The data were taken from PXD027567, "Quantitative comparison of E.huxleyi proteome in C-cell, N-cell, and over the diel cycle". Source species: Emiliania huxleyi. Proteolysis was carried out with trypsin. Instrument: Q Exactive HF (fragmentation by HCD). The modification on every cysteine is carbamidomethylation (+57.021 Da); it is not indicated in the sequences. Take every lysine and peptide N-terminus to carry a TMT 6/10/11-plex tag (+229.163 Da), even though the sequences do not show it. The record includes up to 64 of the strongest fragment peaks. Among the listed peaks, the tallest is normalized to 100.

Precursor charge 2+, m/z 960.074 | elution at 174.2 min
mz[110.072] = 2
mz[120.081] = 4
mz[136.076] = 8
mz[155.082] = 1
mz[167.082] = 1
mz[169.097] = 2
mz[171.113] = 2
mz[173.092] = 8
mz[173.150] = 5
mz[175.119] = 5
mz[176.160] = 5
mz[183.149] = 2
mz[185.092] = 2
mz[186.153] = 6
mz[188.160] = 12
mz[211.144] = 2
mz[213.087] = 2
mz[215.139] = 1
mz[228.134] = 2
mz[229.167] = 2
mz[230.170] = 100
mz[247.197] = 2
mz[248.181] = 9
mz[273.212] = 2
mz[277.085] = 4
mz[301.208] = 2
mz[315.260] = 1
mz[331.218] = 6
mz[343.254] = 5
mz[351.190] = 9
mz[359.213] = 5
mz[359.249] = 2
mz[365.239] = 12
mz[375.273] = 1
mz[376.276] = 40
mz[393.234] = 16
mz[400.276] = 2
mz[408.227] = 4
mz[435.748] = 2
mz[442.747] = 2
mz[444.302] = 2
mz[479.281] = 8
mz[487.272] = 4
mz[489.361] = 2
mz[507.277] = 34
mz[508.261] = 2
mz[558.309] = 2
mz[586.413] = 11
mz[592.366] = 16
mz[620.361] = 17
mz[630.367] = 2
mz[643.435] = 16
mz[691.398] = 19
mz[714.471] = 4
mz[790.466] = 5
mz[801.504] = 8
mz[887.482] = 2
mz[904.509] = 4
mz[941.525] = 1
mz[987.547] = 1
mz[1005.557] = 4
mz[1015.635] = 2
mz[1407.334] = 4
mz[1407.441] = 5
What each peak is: 136.076 = imm. Y, 155.082 = internal-GP, 171.113 = internal-AV, 183.149 = internal-PL-CO, 211.144 = internal-PL, 215.139 = internal-TI, 228.134 = internal-NI, 230.170 = cleaved tag, 359.249 = y(1)-NH3, 365.239 = a(1), 376.276 = y(1), 393.234 = b(1), 479.281 = a(2), 489.361 = y(2), 507.277 = b(2), 586.413 = y(3), 592.366 = a(3), 620.361 = b(3), 643.435 = y(4), 691.398 = b(4), 714.471 = y(5), 790.466 = b(5), 801.504 = y(6), 887.482 = b(6)-NH3, 904.509 = b(6), 987.547 = b(7)-H2O, 1005.557 = b(7), 1015.635 = y(8)
Putative peptide: YNIAVNTISAGPLK (firm, 99%)
Modified residues: only the fixed ones; Theoretical neutral mass: 1918.1293 Da; Bond coverage: 13 of 13; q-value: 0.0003; Protein's organism: Emiliania huxleyi; Precursor neutral mass: 1918.133 Da; Order not shown by the fragments: none